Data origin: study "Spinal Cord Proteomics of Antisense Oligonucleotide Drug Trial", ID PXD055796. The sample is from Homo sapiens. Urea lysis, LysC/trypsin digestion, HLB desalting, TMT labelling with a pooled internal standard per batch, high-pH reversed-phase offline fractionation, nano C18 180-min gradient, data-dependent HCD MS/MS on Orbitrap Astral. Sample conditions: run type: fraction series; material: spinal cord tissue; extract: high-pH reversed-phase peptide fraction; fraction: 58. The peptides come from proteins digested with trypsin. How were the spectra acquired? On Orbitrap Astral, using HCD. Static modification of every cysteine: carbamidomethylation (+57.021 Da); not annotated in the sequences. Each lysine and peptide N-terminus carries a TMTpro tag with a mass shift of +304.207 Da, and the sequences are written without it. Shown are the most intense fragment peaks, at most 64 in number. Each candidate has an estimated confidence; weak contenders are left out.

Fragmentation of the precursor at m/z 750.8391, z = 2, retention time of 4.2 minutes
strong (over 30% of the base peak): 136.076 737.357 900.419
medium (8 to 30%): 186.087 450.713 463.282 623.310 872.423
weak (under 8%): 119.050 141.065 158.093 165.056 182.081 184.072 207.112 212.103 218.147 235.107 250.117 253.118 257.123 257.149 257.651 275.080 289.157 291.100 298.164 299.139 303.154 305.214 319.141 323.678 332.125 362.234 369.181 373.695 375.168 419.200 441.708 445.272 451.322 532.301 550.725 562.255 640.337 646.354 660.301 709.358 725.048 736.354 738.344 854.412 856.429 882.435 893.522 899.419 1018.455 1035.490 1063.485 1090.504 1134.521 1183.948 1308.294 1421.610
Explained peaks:
imm. Y 136.08
b4 737.36
b5 900.42
b2 463.28
a5 872.42
internal AN 186.09
b3 623.31
b6 1063.49
a4 709.36
b1 362.23
internal AN-CO 158.09
y1 182.08
b7 1134.52
y2-H2O 235.11
internal ANA 257.12
internal CN 275.08
y2 253.12
whole tag 305.21
b2-H2O 445.27
a6 1035.49
Potential peptides: {"GTCNYYANAY": "almost certain, 99%"}
Modifications: only the fixed ones; Mass error: -2.6 ppm; Cleavages seen: 9 of 9; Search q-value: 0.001; Source protein: Collagen alpha-1(IV) chain (COL4A1, P02462); Position in protein: 1620-1629; Organism: Homo sapiens; Neutral mass: 1499.664 Da; Peptide ends: one end was not made by the enzyme; Order taken from the database: none